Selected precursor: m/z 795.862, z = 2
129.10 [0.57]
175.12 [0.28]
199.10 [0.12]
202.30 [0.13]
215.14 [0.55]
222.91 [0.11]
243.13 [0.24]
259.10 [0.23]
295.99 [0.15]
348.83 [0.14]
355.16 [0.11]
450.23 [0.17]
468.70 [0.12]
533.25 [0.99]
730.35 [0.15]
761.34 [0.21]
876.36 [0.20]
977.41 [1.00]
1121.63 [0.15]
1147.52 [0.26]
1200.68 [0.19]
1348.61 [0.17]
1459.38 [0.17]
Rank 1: LESNGITDNNPTC[Carbamidomethyl]R, 0.99
Mods: carbamidomethylation on C13
Formula: C62H103N21O26S
Protein match: Agrin (TRIADDRAFT_57635, B3S003)
Neutral mass: 1589.709 Da
Order taken from the database: L1-E2, S3-N4, G5-I6, P11-C13
Assignments: 977.41 y8 | 533.25 y4 | 215.14 a2 | 175.12 y1 | 1147.52 y10 | 243.13 b2 | 259.10 internal SNG | 761.34 y6 | 876.36 y7

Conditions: The material is from Trichoplax sp. H2. Experimental condition: material: whole animals. Proteins were subjected to digestion with trypsin. Which instrument and fragmentation? Q Exactive and HCD.